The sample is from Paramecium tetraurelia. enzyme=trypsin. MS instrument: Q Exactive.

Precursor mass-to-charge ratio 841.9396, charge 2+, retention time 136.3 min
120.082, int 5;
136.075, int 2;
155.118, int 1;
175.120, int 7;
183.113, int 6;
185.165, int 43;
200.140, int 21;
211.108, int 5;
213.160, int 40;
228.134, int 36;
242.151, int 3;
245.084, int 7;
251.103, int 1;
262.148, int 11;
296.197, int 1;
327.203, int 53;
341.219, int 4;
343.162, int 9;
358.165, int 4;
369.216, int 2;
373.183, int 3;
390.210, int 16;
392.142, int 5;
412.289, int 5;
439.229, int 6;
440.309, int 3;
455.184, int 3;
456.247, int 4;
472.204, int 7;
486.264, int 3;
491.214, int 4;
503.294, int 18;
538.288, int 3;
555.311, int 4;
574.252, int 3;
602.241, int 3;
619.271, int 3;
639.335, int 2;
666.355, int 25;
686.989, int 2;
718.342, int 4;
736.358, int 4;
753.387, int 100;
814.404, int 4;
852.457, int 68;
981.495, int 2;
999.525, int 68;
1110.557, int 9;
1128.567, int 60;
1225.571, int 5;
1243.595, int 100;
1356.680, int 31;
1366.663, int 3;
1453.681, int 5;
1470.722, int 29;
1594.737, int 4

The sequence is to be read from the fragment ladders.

The precursor m/z of 841.9396 at charge 2+ translates to a neutral mass of 1681.865 Da.

y ions in order from the C-terminus, measured from water plus a proton (19.018):
y1 175.120: +156.102 = R
y2 262.148: +87.028 = S
y3 390.210: +128.062 = Q
y4 503.294: +113.084 = L/I
y5 666.355: +163.061 = Y
y6 753.387: +87.032 = S
y7 852.457: +99.070 = V
y8 999.525: +147.068 = F
y9 1128.567: +129.042 = E
y10 1243.595: +115.028 = D
y11 1356.680: +113.085 = L/I
y12 1470.722: +114.042 = N
Mass difference, last y ion to MH+: 212.15 = a gap consistent with L/I + V

Series: b; read from: N-terminus; start: a proton (1.007):
b2 213.160: +212.153 = a gap consistent with L/I + V
b3 327.203: +114.043 = N
b5 555.311: +228.108 = a gap consistent with D + L/I, or E + V, or M + P

Reading, N- to C-terminus: <212.153>NLDEFVSYLQSR (unresolved stretches are given as masses). Leu and Ile weigh the same, so both are written L.

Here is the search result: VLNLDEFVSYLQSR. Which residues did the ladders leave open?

The gap of 212.153 is VL, calculated 212.152.
Peptide mass: 1681.868 Da (calculated).

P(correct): 0.99
Fragment matches:
120.08 imm F
136.08 imm Y
175.12 y1
185.17 a2
200.14 int. LN-CO
213.16 b2
228.13 int. LN
242.15 int. LQ
251.10 int. SY
262.15 y2
327.20 b3
341.22 int. LNL
343.16 int. NLD
373.18 y3-NH3
390.21 y3
392.14 int. DEF
456.25 int. LNLD
472.20 int. NLDE
486.26 y4-NH3
491.21 int. DEFV
503.29 y4
538.29 b5-NH3
555.31 b5
666.36 y5
736.36 y6-NH3
753.39 y6
814.40 b7-NH3
852.46 y7
999.53 y8
1110.56 y9-H2O
1128.57 y9
1243.60 y10
1356.68 y11
1470.72 y12